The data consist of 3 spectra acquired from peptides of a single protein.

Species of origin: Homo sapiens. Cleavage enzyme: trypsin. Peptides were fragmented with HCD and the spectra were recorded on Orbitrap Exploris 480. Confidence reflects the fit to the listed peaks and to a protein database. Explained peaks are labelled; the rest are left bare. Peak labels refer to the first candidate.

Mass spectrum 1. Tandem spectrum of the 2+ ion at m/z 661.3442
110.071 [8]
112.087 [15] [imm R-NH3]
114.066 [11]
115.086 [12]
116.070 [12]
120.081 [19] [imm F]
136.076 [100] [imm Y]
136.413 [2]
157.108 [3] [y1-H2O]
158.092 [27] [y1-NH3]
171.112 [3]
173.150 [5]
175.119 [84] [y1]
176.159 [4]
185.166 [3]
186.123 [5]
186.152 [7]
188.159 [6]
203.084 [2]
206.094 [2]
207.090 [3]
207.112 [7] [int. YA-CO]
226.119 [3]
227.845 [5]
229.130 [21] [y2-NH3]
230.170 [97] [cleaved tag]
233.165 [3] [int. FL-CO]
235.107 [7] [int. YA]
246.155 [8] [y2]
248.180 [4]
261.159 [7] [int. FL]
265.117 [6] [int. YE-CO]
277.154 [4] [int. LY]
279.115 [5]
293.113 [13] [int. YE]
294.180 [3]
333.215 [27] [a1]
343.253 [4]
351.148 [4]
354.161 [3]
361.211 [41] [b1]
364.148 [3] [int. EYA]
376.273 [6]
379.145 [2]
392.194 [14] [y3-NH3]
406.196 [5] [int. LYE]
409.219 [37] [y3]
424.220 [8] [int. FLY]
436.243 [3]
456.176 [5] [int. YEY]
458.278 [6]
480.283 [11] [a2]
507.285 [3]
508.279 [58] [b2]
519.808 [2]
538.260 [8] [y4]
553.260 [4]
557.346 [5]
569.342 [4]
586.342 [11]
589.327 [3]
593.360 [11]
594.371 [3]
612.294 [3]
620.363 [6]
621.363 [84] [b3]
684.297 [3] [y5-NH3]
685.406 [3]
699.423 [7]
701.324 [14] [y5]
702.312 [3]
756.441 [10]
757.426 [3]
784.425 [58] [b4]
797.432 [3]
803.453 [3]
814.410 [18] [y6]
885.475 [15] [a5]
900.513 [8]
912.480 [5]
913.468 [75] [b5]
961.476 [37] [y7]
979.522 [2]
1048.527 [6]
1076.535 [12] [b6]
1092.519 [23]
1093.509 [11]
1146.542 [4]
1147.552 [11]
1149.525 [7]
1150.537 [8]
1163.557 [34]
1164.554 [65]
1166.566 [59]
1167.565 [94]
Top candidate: (tmt)-MFLYEYAR [99%]

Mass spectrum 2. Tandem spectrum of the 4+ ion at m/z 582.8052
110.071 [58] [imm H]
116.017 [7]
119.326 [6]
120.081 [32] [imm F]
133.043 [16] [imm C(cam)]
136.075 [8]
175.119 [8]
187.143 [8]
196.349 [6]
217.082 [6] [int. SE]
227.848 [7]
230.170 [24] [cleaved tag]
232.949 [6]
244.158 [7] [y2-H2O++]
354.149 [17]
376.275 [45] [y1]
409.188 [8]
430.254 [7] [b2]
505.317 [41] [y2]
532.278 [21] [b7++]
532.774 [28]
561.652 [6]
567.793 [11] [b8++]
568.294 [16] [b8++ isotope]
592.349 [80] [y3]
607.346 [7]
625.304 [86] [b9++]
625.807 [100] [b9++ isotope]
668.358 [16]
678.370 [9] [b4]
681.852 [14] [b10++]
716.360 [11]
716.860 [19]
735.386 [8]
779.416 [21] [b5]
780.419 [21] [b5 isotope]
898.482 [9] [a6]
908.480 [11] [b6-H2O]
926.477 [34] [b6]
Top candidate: (tmt)-AETFTFHADIC(cam)TLSEK(tmt) [99%]

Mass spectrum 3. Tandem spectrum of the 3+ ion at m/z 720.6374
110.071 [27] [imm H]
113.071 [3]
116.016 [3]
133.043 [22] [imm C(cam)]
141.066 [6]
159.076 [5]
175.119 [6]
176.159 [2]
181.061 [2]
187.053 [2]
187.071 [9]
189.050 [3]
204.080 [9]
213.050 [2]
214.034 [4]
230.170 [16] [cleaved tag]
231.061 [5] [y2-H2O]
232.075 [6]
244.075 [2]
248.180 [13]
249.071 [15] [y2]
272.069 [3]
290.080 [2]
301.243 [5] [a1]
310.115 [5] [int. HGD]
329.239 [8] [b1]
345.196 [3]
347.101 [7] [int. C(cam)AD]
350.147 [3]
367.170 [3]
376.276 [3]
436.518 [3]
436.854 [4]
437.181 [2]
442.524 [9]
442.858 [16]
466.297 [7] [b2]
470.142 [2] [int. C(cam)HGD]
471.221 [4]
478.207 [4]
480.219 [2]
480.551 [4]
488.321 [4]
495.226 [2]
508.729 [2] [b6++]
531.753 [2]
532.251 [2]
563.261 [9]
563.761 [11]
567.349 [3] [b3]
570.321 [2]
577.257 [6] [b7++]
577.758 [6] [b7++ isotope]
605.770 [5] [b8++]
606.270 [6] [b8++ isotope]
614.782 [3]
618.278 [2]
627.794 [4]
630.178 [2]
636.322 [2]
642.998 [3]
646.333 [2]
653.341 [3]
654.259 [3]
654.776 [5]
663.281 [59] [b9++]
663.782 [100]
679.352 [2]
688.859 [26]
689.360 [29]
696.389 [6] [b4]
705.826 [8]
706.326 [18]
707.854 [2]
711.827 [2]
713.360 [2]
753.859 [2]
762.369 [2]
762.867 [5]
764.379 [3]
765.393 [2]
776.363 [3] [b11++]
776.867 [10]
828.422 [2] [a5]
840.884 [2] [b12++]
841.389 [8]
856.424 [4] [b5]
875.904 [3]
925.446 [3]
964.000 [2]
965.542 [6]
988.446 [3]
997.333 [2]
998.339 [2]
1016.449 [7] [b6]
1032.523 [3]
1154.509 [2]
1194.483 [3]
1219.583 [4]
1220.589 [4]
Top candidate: (tmt)-VHTEC(cam)C(cam)HGDLLEC(cam)ADD [99%]

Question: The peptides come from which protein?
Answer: Albumin (ALB, P02768).

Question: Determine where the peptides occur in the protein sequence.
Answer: VHTECCHGDLLECADD (265-280), MFLYEYAR (353-360), AETFTFHADICTLSEK (528-543).

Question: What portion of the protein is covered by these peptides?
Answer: The covered part amounts to 40 of 609 residues (7%).